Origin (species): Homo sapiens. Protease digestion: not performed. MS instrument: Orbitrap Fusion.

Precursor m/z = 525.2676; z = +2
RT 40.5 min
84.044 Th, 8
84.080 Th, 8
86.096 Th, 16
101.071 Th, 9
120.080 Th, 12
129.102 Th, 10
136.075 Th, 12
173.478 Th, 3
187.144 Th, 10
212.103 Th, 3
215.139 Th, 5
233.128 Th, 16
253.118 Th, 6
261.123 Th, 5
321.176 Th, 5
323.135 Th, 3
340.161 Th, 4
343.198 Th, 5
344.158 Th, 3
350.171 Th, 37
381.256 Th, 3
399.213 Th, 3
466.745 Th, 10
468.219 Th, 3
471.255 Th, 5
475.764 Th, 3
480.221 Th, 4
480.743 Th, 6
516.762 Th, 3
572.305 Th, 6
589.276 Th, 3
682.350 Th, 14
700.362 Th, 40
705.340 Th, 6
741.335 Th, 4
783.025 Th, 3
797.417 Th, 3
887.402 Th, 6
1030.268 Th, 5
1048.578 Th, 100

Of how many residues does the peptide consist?
The peptide is 9 residues long.

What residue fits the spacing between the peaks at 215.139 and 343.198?
The step is 128.059; glutamine (Q) has residue mass 128.059 and matches it.

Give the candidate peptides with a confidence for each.
TLQQTQPYA - 0.99

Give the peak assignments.
- immonium Q-NH3, 84.044
- immonium L/I, 86.096
- immonium Q, 101.071
- immonium Y, 136.075
- a(2), 187.144
- b(2), 215.139
- y(2), 253.118
- b(3), 343.198
- y(3), 350.171
- b(4), 471.255
- b(5), 572.305
- b(6)-H2O, 682.350
- b(6), 700.362
- b(7), 797.417

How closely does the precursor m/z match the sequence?
The error is +1.6 ppm, given a calculated m/z of 525.2667.

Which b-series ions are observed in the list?
b2, b3, b4, b5, b6 and b7.

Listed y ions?
y2 and y3.

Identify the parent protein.
Protein phosphatase EYA3 (EYA3, Q99504), residues 98 to 106.